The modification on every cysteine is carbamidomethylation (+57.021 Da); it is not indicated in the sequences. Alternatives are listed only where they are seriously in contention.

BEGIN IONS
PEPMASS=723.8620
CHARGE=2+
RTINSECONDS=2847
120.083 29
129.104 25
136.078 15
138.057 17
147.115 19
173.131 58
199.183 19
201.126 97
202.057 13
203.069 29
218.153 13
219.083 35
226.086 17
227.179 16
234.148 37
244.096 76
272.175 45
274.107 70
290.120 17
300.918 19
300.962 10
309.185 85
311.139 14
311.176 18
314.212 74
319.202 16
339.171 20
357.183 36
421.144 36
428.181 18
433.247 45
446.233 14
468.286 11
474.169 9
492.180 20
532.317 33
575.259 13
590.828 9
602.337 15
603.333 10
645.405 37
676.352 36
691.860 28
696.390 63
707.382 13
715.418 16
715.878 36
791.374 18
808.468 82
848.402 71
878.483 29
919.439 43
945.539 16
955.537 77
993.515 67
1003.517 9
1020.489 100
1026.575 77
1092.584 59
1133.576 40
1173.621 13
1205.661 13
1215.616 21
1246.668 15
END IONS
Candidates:
* SDAM[+15.9949]AFYLVNTAK (prob. 99%)
Chemical formula: C64H99N15O21S | Precursor mass error: +16.1 ppm | Bond coverage: 11 of 12 | Source protein: D-alanine--D-alanyl carrier protein ligase (dltA, A0A1D2LZF9) | Residues: 36-48 | Species: Brochothrix thermosphacta
Assignments: 120.083 = immonium F | 129.104 = y_1-H2O | 136.078 = immonium Y | 147.115 = y_1 | 201.126 = y_2-NH3 | 203.069 = b_2 | 218.153 = y_2 | 274.107 = b_3 | 290.120 = AM[+15.9949]A internal | 319.202 = y_3 | 421.144 = b_4 | 428.181 = b_5-CH4SO | 433.247 = y_4 | 474.169 = b_5-H2O | 492.180 = b_5 | 532.317 = y_5 | 645.405 = y_6 | 691.860 = precursor-CH4SO++ | 808.468 = y_7 | 955.537 = y_8 | 1026.575 = y_9 | 1173.621 = y_10

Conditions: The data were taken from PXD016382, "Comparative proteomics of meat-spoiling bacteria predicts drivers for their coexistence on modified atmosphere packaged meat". Experimental condition: material: bacterial cells; medium: meat simulation medium; time: exponential growth phase. The proteins underwent trypsin digestion. These are HCD spectra acquired on Q Exactive HF-X.